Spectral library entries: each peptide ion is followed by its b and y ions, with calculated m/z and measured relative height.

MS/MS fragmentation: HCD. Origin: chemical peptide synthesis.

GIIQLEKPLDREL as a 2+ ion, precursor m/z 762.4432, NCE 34
132.10:160 [y1];171.11:220 [b2];284.20:290 [b3];412.26:160 [b4];417.25:240 [y3];525.34:80 [b5]
532.27:80 [y4];556.82:70 [y9^2];645.36:80 [y5];677.39:150 [y11^2];742.41:999 [y6];870.50:440 [y7]
999.55:559 [y8];1112.63:470 [y9];1240.69:320 [y10]

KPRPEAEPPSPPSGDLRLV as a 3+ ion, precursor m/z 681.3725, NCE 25
404.72:30 [b7^2];428.75:30 [y8^2];453.25:200 [b8^2];477.27:999 [y9^2];500.36:60 [y4];501.77:100 [b9^2]
545.29:240 [b10^2];569.32:30 [y11^2];593.81:80 [b11^2];617.84:490 [y12^2];642.34:30 [b12^2];679.39:10 [b6]
759.44:20 [y7];771.88:20 [b15^2];808.43:250 [b7];856.49:150 [y8];905.48:20 [b8];953.54:140 [y9]
957.51:10 [y18^2];1040.57:40 [y10];1089.57:190 [b10];1137.63:50 [y11]

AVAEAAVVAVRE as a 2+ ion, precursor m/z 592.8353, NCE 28
148.06:20 [y1];171.11:709 [b2];242.15:430 [b3];304.16:210 [y2];336.71:10 [y6^2];371.19:340 [b4]
403.23:220 [y3];407.74:20 [y8^2];442.23:350 [b5];472.26:20 [y9^2];474.27:579 [y4];507.78:30 [y10^2]
513.27:370 [b6];519.31:20 [b11^2];573.34:999 [y5];612.34:230 [b7];672.40:729 [y6];711.40:70 [b8]
743.44:839 [y7];782.44:40 [b9];814.48:739 [y8];943.52:330 [y9];1014.56:659 [y10]

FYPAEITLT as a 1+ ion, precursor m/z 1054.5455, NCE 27
311.14:280 [b2];408.19:130 [b3];479.23:200 [b4];608.27:699 [b5];721.36:589 [b6];744.41:999 [y7]
822.40:599 [b7];907.48:180 [y8];935.49:280 [b8]

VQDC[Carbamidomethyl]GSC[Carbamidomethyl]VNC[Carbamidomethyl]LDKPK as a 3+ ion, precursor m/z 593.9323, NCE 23
228.13:200 [b2];244.17:20 [y2];343.16:30 [b3];372.26:30 [y3];610.79:10 [y10^2];639.30:60 [y11^2]
719.32:120 [y12^2];760.40:10 [y6];768.82:20 [b13^2];776.83:999 [y13^2];840.86:170 [y14^2];874.45:20 [y7]